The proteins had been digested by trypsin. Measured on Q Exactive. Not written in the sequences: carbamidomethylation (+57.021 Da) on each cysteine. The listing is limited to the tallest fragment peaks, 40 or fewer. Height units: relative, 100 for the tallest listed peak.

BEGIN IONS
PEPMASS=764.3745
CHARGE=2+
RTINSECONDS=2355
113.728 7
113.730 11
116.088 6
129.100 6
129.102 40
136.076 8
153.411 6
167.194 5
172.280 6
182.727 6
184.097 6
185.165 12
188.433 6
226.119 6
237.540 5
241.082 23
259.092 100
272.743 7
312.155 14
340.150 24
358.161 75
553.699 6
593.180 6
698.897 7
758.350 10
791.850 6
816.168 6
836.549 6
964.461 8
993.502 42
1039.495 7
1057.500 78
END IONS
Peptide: EEVIPTTPM(ox)TEHK, fairly confident, 90%
Modifications: oxidation on M9
Theoretical neutral mass: 1526.7287 Da
Bond coverage: 4 of 12
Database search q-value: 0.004
Residues whose order the peaks leave open: P5-T7, P8-K13
Peak identities:
- y1-H2O, 129.102
- b2-H2O, 241.082
- b2, 259.092
- b3-H2O, 340.150
- b3, 358.161
- y6, 758.350
- y9-CH4SO, 993.502
- y9-H2O, 1039.495
- y9, 1057.500